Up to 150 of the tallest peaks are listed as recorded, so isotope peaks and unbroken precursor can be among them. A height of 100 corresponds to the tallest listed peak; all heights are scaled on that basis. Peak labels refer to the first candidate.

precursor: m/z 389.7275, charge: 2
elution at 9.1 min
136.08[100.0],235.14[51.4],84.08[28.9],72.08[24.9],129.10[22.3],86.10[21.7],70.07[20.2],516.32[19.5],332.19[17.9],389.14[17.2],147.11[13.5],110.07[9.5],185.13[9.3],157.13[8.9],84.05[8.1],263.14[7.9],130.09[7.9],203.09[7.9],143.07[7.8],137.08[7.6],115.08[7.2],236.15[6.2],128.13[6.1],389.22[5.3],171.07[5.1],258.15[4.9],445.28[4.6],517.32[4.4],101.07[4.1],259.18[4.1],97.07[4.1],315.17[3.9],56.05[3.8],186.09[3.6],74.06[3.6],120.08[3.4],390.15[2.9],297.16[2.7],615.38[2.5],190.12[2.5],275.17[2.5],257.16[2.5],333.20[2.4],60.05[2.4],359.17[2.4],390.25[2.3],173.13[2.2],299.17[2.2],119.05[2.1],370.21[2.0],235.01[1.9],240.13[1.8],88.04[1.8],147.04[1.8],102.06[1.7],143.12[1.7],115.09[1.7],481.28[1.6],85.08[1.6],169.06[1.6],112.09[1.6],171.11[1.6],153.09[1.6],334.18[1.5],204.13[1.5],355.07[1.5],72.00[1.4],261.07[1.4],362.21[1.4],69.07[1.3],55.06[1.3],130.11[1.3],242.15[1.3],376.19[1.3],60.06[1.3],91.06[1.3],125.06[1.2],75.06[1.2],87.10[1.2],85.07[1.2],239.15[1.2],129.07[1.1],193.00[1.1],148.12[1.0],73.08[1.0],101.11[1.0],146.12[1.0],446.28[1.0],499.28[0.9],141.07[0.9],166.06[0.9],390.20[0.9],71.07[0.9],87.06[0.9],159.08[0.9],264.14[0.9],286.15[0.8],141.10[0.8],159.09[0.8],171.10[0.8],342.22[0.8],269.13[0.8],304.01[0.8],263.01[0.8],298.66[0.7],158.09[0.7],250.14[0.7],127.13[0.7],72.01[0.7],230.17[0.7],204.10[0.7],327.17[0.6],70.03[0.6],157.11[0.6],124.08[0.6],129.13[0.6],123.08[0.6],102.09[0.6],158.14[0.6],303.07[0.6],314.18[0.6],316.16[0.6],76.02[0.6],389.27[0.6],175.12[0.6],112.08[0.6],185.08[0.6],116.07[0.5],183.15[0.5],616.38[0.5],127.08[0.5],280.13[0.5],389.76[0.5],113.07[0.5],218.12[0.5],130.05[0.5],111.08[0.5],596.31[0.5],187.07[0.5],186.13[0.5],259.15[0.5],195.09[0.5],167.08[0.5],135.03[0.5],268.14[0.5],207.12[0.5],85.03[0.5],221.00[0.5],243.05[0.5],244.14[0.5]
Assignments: 72.08 is imm V, 73.08 is imm V iso1, 84.05 is imm Q-NH3, 84.08 is imm K-NH3, 85.08 is imm K-NH3 iso1, 86.10 is imm L/I, 87.10 is imm L/I iso1, 101.07 is imm Q, 101.11 is imm K, 129.10 is y1-H2O, 130.09 is y1-NH3, 136.08 is imm Y, 137.08 is imm Y iso1, 143.12 is VA-CO internal, 147.11 is y1, 148.12 is y1 iso1, 157.13 is AI-CO internal, 158.09 is GQ-CO internal, 158.14 is AI-CO internal iso1, 171.11 is VA internal, 185.13 is AI internal, 186.09 is GQ internal, 186.13 is AI internal iso1, 235.14 is a2, 236.15 is a2 iso1, 242.15 is AIG internal, 257.16 is y2-H2O, 258.15 is y2-NH3, 259.15 is y2-NH3 iso1, 263.14 is b2, 264.14 is b2 iso1, 275.17 is y2, 299.17 is IGQ internal, 314.18 is y3-H2O, 315.17 is y3-NH3, 316.16 is b3-H2O, 332.19 is y3, 333.20 is y3 iso1, 334.18 is b3, 370.21 is AIGQ internal, 445.28 is y4, 446.28 is y4 iso1, 516.32 is y5, 517.32 is y5 iso1, 615.38 is y6, 616.38 is y6 iso1
Matches: {"YVAIGQK": "almost certain"}
Calculated mass: 777.4385 Da; Precursor mass error: +2.5 ppm; Explained intensity: 67%; Bond coverage: 6 of 6; Taxon: Nitrospira moscoviensis; Specificity: one end was not made by the enzyme

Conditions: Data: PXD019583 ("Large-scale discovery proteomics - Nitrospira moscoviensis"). Species: Nitrospira moscoviensis. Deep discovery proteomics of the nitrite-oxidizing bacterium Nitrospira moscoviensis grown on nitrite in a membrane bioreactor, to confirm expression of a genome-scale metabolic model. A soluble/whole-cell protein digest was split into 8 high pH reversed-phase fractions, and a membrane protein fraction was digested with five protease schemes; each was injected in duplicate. Soluble proteins: bead/sonication lysis, TCA precipitation, urea, DTT/IAM, trypsin, high pH RP fractionation (8 fractions). Membranes: French press, ultracentrifugation, DDM solubilisation, LysC/trypsin/chymotrypsin digests, Oasis HLB. Nano-LC DDA on Q Exactive Plus, duplicate injections. Conditions of this sample: strain: M-1; genome: NZ_CP011801.1; material: cells; medium: NOB mineral salts medium with nitrite; setting: membrane bioreactor, steady state; extract: membrane protein fraction (DDM solubilised). Enzyme: trypsin.